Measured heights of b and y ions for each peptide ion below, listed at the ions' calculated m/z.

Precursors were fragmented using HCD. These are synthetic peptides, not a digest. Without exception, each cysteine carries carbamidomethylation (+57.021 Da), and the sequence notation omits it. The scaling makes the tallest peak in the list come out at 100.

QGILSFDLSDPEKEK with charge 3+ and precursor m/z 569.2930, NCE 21
147.113	2	y1
186.087	3	b2
299.171	5	b3
315.676	7	y5^2
373.190	1	y6^2
404.250	1	y3
412.255	1	b4
416.706	2	y7^2
473.248	5	y8^2
530.761	5	y9^2
604.296	31	y10^2
630.346	4	y5
647.812	100	y11^2
704.354	36	y12^2
745.373	2	y6
760.896	8	y13^2
761.383	9	b7
780.383	2	b14^2
789.406	8	y14^2
832.405	3	y7
945.489	1	y8
1076.526	1	b10

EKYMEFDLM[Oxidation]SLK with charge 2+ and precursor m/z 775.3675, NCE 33
147.113	30	y1
258.145	43	b2
260.197	19	y2
347.229	40	y3
421.208	100	b3
494.264	30	y4
552.249	17	b4
607.348	41	y5
681.291	8	b5
710.846	20	y11^2
722.375	31	y6
828.360	3	b6
869.444	54	y7
943.387	9	b7
998.486	64	y8
1056.471	5	b8
1129.527	62	y9
1292.590	63	y10

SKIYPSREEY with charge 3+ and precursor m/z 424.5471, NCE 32
182.081	100	y1
216.134	39	b2
329.218	31	b3
390.680	6	y6^2
492.282	15	b4
596.267	4	y4
683.299	30	y5
780.352	19	y6

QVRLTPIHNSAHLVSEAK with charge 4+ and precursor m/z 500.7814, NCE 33
147.113	46	y1
218.150	100	y2
299.687	11	b5^2
347.193	10	y3
348.214	16	b6^2
384.235	4	b3
392.222	13	y7^2
398.207	24	y11^3
427.740	4	y8^2
434.225	88	y4
452.249	45	b12^3
468.253	3	y13^3
471.256	5	y9^2
473.285	30	b8^2
489.944	13	b13^3
497.319	6	b4
522.967	6	b14^3
528.278	16	y10^2
530.307	30	b9^2
533.293	92	y5
551.978	6	b15^3
573.823	45	b10^2
596.807	65	y11^2
598.367	89	b5
609.341	82	b11^2
646.377	50	y6
653.349	6	y12^2
677.871	95	b12^2
701.875	12	y13^2
734.413	12	b13^2
752.399	6	y14^2
783.436	14	y7
783.947	4	b14^2
808.504	77	b7
941.505	13	y9
945.563	5	b8
1055.548	12	y10
1217.675	13	b11

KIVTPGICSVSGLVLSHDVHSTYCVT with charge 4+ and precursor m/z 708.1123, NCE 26
110.071	31	imm. H
120.066	90	y1
219.134	18	y2
242.186	10	b2
341.255	19	b3
355.234	14	b7^2
435.249	16	b8^2
442.302	21	b4
478.765	10	b9^2
596.377	64	b6
709.461	56	b7
759.356	14	y13^2
763.407	20	b22^3
764.365	8	y21^3
796.716	8	y22^3
817.762	19	b23^3
844.409	21	y15^2
863.421	13	y24^3
871.105	100	b24^3
887.925	44	y16^2
932.503	26	b18^2
937.459	19	y17^2
980.975	36	y18^2
1060.991	15	y19^2

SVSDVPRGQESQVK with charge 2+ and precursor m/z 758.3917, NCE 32
147.113	66	y1
187.108	61	b2
246.181	39	y2
389.167	56	b4
461.272	15	y4
488.235	16	b5
514.778	23	y9^2
564.312	100	y10^2
635.805	11	b12^2
665.341	62	y12^2
741.389	13	b7
926.469	11	b9
1028.548	72	y9
1055.512	32	b10
1127.617	20	y10
1142.544	46	b11
1242.644	23	y11
1270.602	91	b12
1329.676	37	y12
1369.671	35	b13

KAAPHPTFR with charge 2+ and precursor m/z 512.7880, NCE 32
175.119	54	y1
271.176	29	b3
329.177	34	y5^2
377.703	35	y6^2
413.222	28	y7^2
448.741	41	y8^2
505.288	13	b5
520.288	83	y4
657.347	17	y5
754.399	100	y6
825.437	26	y7
896.474	47	y8

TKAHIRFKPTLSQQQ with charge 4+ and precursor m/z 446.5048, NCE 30
147.076	100	y1
230.150	26	b2
301.187	7	b3
354.219	2	b6^2
394.237	2	b10^3
431.931	19	b11^3
438.246	8	b4
449.258	4	y11^3
460.942	39	b12^3
491.801	11	b8^2
503.628	56	b13^3
540.327	4	b9^2
546.314	22	b14^3
590.851	13	b10^2
616.841	8	y10^2
647.393	44	b11^2
673.383	14	y11^2
690.909	33	b12^2
707.431	3	b6
754.938	32	b13^2
982.594	5	b8

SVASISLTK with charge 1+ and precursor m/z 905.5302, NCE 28
147.113	4	y1
187.108	10	b2
248.160	15	y2
258.145	13	b3
345.177	30	b4
361.245	26	y3
448.277	100	y4
458.261	13	b5
545.293	23	b6
561.361	22	y5
648.393	34	y6
658.377	7	b7
719.430	35	y7
759.425	11	b8
818.498	2	y8

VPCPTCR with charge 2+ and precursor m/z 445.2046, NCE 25
175.119	1	y1
197.128	5	b2
267.129	1	y4^2
335.150	1	y2
347.144	12	y5^2
357.159	6	b3
395.670	100	y6^2
436.197	2	y3
533.250	34	y4
693.281	21	y5
790.333	7	y6

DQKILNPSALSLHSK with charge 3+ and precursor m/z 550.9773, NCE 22
147.113	6	y1
234.145	10	y2
244.093	23	b2
286.164	3	y5^2
342.706	14	y6^2
356.703	10	b6^2
371.204	7	y3
372.188	5	b3
378.224	10	y7^2
405.229	17	b7^2
448.745	28	b8^2
470.267	100	y9^2
484.264	21	b9^2
485.272	11	b4
527.288	25	y10^2
540.806	11	b10^2
571.320	53	y5
583.830	9	y11^2
584.322	10	b11^2
598.356	14	b5
640.372	16	y12^2
640.864	8	b12^2
684.404	48	y6
704.420	45	y13^2
709.394	10	b13^2
712.399	43	b6
755.441	65	y7
842.473	12	y8
896.484	2	b8
939.526	13	y9
967.521	11	b9
1053.569	1	y10

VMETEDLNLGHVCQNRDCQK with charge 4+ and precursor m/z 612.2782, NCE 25
147.113	1	y1
231.116	23	b2
360.159	6	b3
435.202	2	y3
448.868	1	y10^3
461.206	1	b4
467.875	1	y11^3
505.570	1	y12^3
543.584	2	y13^3
554.735	2	y8^2
581.279	5	y14^3
590.249	1	b5
604.269	3	y9^2
619.621	8	y15^3
620.287	3	b11^2
662.635	12	y16^3
671.304	1	b17^3
672.798	4	y10^2
696.318	49	y17^3
701.309	16	y11^2
705.276	1	b6
739.332	100	y18^3
757.851	6	y12^2
783.012	37	y19^3
814.873	14	y13^2
818.360	1	b7
820.373	1	y6
871.415	6	y14^2
928.928	10	y15^2
993.449	8	y16^2
1043.973	8	y17^2
1108.495	1	y18^2
1740.768	1	b15